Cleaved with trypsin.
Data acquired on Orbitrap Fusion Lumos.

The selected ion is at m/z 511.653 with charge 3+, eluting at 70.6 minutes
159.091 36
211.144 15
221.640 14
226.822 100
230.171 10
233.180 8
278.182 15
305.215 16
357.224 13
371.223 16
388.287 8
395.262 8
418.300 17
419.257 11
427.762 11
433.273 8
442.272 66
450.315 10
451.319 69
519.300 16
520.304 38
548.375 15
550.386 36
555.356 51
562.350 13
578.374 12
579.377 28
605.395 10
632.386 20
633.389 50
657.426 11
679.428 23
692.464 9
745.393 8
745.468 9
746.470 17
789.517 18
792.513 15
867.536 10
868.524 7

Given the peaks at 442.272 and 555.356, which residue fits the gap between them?
A residue mass of 113.084, that of leucine or isoleucine (L/I), matches the observed gap of 113.084.

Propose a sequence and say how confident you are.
{"[+304.2071]-HLWLEVK[+304.2071]": "99%"}

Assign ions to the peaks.
159.091: W immonium, 221.640: b1++, 278.182: b2++, 305.215: cleaved tag, 371.223: b3++, 427.762: b4++, 442.272: b1, 451.319: y1, 550.386: y2, 555.356: b2, 679.428: y3, 792.513: y4
Likely also present: [+304.2071]-NTLIPLQK[+304.2071] (3+), giving 520.304: b2, 579.377: y2, 633.389: b3, 692.464: y3, 746.470: b4, 789.517: y4